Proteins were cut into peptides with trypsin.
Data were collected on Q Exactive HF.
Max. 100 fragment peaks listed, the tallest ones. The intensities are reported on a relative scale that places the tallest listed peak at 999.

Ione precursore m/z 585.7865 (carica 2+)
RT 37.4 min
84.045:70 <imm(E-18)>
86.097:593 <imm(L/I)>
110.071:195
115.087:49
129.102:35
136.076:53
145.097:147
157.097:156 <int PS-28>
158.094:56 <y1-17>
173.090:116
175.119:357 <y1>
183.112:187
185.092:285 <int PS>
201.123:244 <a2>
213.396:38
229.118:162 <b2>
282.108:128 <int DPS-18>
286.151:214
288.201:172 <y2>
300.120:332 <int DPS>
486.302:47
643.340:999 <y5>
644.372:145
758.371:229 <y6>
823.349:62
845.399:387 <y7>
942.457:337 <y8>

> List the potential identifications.
1. LDPSDPEELR - 0.99

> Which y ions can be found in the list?
y1, y2, y5, y6, y7 and y8.

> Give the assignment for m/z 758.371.
m/z 758.371 is y6: the last 6 residues (DPEELR), charge 1+.

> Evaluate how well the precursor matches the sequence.
m/z calculated: 585.7855. Resulting error: +1.7 ppm.